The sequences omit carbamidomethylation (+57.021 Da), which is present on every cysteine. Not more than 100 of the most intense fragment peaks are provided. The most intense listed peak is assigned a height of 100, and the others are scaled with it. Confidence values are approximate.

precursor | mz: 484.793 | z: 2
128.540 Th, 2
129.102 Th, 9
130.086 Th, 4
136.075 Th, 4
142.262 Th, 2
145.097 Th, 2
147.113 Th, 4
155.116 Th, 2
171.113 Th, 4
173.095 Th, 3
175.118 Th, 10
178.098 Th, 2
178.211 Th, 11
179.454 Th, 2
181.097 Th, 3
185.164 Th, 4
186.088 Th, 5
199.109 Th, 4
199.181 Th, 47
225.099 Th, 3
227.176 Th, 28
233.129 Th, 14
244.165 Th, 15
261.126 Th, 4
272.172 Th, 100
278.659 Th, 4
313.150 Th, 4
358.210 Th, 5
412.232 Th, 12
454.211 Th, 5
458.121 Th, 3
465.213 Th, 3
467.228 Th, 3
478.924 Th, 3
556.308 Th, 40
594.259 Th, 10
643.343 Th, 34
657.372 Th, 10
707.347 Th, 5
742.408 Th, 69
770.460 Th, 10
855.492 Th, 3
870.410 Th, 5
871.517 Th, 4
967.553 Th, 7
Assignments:
- 742.408: y7+
- 199.181: a2+
- 556.308: y5+
- 643.343: y6+
- 227.176: b2+
- 244.165: y2+
- 129.102: y1-H2O+
- 358.210: y3+
- 171.113: PT-CO internal
- 313.150: PTN internal
- 199.109: PT internal
- 278.659: y5++
- 130.086: y1-NH3+
- 147.113: y1+
- 855.492: y8+
- 181.097: PT-H2O internal
ID: LLVSPTNPK
Match confidence: 99%
Modified residues: none
Formula: C44H77N11O13
Calculated mass: 967.5702 Da
Share of listed intensity explained: 53%
Bond coverage: 7 of 8
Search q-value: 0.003
Precursor neutral mass: 967.571 Da
Order not fixed by the main ion series: P5-T6

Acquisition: Species in the dataset: Spodoptera frugiperda and Trichoplusia ni. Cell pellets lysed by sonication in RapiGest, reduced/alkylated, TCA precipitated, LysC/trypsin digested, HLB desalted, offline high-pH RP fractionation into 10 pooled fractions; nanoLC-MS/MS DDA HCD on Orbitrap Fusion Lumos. The sample: strain: High Five; material: cells; extract: tryptic peptides, high pH reversed-phase prefractionated; method: MaxQuant Andromeda peak list, HCD FTMS. Digestion of the proteins employed trypsin. The software merged each recognised isotope cluster into one peak at charge 1.